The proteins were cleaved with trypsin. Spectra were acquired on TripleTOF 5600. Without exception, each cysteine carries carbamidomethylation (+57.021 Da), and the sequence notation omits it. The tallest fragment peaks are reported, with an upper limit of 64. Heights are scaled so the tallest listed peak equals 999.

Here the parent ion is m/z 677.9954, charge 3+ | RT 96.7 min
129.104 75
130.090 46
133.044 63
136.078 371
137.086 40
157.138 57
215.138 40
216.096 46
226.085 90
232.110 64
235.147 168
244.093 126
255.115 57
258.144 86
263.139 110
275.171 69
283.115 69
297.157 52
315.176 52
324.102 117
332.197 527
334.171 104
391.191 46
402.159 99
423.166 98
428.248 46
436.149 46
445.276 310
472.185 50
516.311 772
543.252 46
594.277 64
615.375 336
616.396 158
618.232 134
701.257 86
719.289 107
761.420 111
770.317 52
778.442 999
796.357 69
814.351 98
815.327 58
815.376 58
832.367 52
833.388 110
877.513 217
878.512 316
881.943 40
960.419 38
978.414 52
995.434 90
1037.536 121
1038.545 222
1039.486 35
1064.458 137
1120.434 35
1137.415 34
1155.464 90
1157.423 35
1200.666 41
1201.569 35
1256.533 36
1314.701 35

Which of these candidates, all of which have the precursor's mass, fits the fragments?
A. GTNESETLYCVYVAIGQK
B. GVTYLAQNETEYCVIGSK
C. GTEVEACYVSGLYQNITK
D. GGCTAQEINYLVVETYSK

Answer: A (GTNESETLYCVYVAIGQK). Number of matched b and y ions: 14 for A, 1 for B, 0 for C and 0 for D.

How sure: almost certain, 99%
Assigned peaks:
- y2, 275.171
- y3, 332.197
- y4, 445.276
- y5, 516.311
- y6, 615.375
- y7, 778.442
- y8, 877.513
- y9, 1037.536
- b4, 402.159
- b6, 618.232
- b7, 719.289
- b8, 832.367
- b9, 995.434
- b10, 1155.464
- y2-NH3, 258.144
- y4-NH3, 428.248
- y7-NH3, 761.420
- b8-H2O, 814.351
- b8-NH3, 815.327
- b9-NH3, 978.414
- internal TL, 215.138
- internal TN, 216.096
- internal NE, 244.093
- internal VY, 263.139
- internal YC, 324.102
- internal YCV, 423.166
- C(cam) immonium, 133.044
- Y immonium, 136.078